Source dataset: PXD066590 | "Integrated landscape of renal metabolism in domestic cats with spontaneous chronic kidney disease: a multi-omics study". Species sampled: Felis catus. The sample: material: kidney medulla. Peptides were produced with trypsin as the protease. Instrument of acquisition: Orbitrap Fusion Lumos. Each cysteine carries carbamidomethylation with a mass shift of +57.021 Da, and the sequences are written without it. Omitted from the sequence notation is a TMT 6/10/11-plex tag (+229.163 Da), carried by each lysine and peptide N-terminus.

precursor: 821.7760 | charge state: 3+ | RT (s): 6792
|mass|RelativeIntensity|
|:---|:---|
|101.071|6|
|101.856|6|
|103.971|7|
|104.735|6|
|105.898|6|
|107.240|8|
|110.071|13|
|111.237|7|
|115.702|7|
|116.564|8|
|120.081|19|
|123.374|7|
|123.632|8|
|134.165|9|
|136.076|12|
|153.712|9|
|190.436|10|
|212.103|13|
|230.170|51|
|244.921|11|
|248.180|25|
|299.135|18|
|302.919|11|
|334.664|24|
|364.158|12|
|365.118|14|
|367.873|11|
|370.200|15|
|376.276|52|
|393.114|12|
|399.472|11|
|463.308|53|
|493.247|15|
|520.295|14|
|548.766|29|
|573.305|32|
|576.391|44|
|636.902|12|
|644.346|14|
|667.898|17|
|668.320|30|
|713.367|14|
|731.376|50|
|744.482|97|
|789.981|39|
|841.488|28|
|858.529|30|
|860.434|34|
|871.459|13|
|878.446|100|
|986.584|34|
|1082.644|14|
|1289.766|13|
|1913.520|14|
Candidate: VEDASFPSGGSTIGANPALSK
ID confidence: 99%
Monoisotopic mass: 2462.3059 Da | Mass error: +0.1 ppm | Bonds covered: 10 of 20 | Protein match: WH1 domain-containing protein (SCAF4, A0ABI7WMP5) | Location: 918-938 | Protein's organism: Felis catus | Order taken from the database: V1-D3, P7-I13, G14-A15, P17-A18
Fragment ions:
  120.081 imm(F)
  212.103 NP internal
  230.170 cleaved tag
  299.135 PSGG internal
  376.276 y1
  463.308 y2
  573.305 b3
  576.391 y3
  644.346 b4
  713.367 b5-H2O
  731.376 b5
  744.482 y5
  858.529 y6
  860.434 b6-H2O
  878.446 b6
  986.584 y8
  1082.644 y9-NH3